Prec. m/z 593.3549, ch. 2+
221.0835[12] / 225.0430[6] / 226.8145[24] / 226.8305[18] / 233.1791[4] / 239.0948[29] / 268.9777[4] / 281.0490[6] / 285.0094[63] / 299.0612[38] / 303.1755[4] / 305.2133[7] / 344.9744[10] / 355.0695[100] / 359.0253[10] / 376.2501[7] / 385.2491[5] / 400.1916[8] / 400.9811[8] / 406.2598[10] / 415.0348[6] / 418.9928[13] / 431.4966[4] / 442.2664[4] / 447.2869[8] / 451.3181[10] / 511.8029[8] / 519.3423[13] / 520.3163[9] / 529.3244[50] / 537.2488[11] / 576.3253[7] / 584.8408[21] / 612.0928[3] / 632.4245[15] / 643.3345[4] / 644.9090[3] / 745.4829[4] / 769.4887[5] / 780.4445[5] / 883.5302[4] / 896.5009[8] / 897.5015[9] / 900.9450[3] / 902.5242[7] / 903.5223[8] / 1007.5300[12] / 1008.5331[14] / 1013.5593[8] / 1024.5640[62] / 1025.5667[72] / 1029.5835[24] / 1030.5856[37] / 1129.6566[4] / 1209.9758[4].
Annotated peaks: prec-NH3++ = 584.84; b3+ = 632.42; b2+ = 519.34; y4-NH3+ = 537.25; b1+ = 406.26; b6++ = 520.32; y3-NH3+ = 400.19; b6-NH3++ = 511.80; intact tag = 305.21; b4++ = 385.25; b4+ = 769.49; y6+ = 780.44; b5+ = 883.53; b5++ = 442.27; y2+ = 303.18
Interpretation: [TMTpro]-TLIHNRQ - 99%
Monoisotopic mass: 1184.6950 Da; Error: +0.2 ppm; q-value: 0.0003; Precursor neutral mass: 1184.695 Da; Order not fixed by the main ion series: none

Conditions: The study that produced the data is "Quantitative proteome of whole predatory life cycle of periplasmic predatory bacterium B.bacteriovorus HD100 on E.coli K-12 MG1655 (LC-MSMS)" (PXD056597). The sample analysed here came from Bdellovibrio bacteriovorus HD100. Sample conditions: strain: HD100 and K-12 MG1655; material: cell pellet; genotype: wild type; medium: Ca/HEPES buffer. Proteins were proteolysed with trypsin. Acquired on Orbitrap Fusion Lumos.